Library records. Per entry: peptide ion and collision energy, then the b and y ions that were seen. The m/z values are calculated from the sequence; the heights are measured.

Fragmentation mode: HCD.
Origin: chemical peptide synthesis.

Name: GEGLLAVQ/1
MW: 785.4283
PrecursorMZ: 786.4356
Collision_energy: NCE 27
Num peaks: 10
147.076 48 y1
187.071 8 b2
244.093 28 b3
246.145 39 y2
317.182 21 y3
357.177 56 b4
430.266 21 y4
470.261 36 b5
541.298 100 b6
640.366 69 b7

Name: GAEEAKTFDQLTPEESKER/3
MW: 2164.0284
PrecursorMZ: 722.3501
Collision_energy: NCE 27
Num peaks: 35
129.066 8 b2
175.119 4 y1
258.108 6 b3
304.162 1 y2
387.151 5 b4
432.257 1 y3
437.717 74 y7(2+)
458.188 6 b5
475.217 6 b9(2+)
488.241 20 y8(2+)
519.289 6 y4
539.246 14 b10(2+)
544.783 2 y9(2+)
586.283 2 b6
595.788 6 b11(2+)
608.812 3 y10(2+)
646.312 18 b12(2+)
648.331 8 y5
687.331 3 b7
739.860 1 y12(2+)
777.374 6 y6
790.384 4 y13(2+)
834.399 4 b8
854.431 4 y14(2+)
874.427 100 y7
889.950 5 y15(2+)
931.444 3 b17(2+)
949.426 10 b9
954.471 4 y16(2+)
975.474 19 y8
1018.992 2 y17(2+)
1077.485 19 b10
1088.558 3 y9
1190.569 5 b11
1291.616 5 b12

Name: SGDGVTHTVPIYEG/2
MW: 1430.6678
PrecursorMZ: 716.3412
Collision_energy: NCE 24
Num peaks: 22
145.061 1 b2
205.082 33 y2
260.088 3 b3
317.109 2 b4
368.145 68 y3
416.178 4 b5
427.704 2 b9(2+)
476.230 29 b10(2+)
481.229 1 y4
517.225 1 b6
532.772 13 b11(2+)
578.282 81 y5
614.304 33 b12(2+)
654.284 6 b7
678.825 24 b13(2+)
755.332 14 b8
854.400 100 b9
915.457 2 y8
951.453 5 b10
1016.505 2 y9
1064.537 95 b11
1227.600 44 b12

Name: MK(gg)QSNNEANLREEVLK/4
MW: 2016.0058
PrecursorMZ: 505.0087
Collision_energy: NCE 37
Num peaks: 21
147.113 100 y1
260.197 60 y2
295.142 5 b4(2+)
359.265 13 y3
374.186 19 b2
387.229 7 y6(2+)
443.771 20 y7(2+)
488.308 6 y4
500.793 51 y8(2+)
502.244 30 b3
536.311 99 y9(2+)
589.276 16 b4
600.833 35 y10(2+)
617.350 8 y5
657.854 32 y11(2+)
703.319 9 b5
758.392 9 y13(2+)
773.452 7 y6
886.536 6 y7
1000.579 7 y8
1071.616 14 y9